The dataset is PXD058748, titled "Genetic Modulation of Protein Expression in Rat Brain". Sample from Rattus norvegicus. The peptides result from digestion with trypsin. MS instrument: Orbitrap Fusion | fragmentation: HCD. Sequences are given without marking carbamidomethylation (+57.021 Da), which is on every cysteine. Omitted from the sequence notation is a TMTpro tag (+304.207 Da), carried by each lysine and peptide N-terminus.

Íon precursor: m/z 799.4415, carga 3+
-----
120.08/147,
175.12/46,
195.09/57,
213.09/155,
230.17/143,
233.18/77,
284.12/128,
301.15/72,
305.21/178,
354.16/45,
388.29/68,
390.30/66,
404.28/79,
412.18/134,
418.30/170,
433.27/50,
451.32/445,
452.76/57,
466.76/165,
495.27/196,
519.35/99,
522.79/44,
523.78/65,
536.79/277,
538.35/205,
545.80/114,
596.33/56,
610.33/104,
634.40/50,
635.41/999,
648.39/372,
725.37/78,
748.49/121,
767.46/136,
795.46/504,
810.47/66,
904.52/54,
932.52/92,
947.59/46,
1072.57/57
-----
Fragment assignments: 451.32 = y(1) +K | 538.35 = y(2) +S | 635.41 = y(3) +P | 748.49 = y(4) +L | 947.59 = y(6) +AQ | 418.30 = b(1) +L | 519.35 = b(2) +T | 648.39 = b(3) +E | 795.46 = b(4) +F | 932.52 = b(5) +H | 466.76 = b(5)²⁺ | 495.27 = b(6)²⁺ +G | 545.80 = b(7)²⁺ +T | 725.37 = b(10)²⁺ +FPD | 1072.57 = b(7)-H2O | 536.79 = b(7)-H2O²⁺ | 610.33 = b(8)-H2O²⁺ | 390.30 = a(1) | 767.46 = a(4) | 904.52 = a(5) | 195.09 = int HG | 213.09 = int PD | 284.12 = int PDA | 412.18 = int PDAQ | 120.08 = imm. F | 305.21 = cleaved tag
Interpretation: LTEFHGTFPDAQLPSK [99%]
Formula: C98[13C]14H172N22[15N]4O31
Theoretical neutral mass: 2395.3033 Da
Measured neutral mass: 2395.303 Da